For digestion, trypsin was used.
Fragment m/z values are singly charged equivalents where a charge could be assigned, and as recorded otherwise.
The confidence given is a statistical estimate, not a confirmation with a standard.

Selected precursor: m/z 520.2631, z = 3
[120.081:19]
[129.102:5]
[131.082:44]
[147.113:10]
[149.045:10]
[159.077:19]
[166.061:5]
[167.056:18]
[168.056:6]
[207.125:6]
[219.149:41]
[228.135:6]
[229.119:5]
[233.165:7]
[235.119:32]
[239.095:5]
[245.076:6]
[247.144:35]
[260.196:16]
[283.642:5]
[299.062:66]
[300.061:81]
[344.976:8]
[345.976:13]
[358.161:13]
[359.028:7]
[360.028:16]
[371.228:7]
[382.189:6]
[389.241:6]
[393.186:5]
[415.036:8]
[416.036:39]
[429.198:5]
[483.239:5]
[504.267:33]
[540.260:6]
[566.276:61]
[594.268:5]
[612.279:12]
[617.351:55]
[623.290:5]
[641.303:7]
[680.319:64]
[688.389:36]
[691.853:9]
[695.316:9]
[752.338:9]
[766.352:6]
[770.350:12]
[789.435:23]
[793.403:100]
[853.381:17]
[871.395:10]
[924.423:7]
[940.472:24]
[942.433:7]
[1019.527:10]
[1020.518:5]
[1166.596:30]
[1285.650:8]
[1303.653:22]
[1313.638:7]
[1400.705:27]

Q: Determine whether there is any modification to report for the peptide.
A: Nope.

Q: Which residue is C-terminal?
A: That is lysine (K).

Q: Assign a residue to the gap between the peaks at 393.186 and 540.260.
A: A difference of 147.074 is observed; it matches phenylalanine (F), residue mass 147.068.

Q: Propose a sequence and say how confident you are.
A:
  SAPHFTETALDEIK: very strong, 99%

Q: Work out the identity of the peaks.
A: 120.081: Imm-F | 129.102: y1-H2O | 131.082: a2 | 147.113: y1 | 159.077: b2 | 228.135: a3 | 260.196: y2 | 358.161: internal-LDE | 371.228: y3-H2O | 382.189: internal-PHF | 389.241: y3 | 393.186: b4 | 429.198: internal-ALDE | 483.239: internal-PHFT | 504.267: y4 | 540.260: b5 | 612.279: internal-PHFTE | 617.351: y5 | 623.290: b6-H2O | 641.303: b6 | 688.389: y6 | 691.853: y12-H2O++ | 752.338: b7-H2O | 770.350: b7 | 789.435: y7 | 853.381: b8-H2O | 871.395: b8 | 924.423: b9-H2O | 942.433: b9 | 1019.527: y9 | 1166.596: y10 | 1285.650: y11-H2O | 1303.653: y11 | 1400.705: y12

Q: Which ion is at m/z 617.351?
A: m/z 617.351 is labelled y5, which refers to the last 5 residues (LDEIK), charge 1+.

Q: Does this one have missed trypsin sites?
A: No missed cleavages.

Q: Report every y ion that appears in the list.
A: y1, y2, y3, y4, y5, y6, y7, y9, y10, y11 and y12.

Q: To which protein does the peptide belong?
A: non-specific serine/threonine protein kinase (LOC118272441, A0A2H1WXW3, Spodoptera frugiperda), residues 133 to 146 (other genes whose proteins hold it: 1).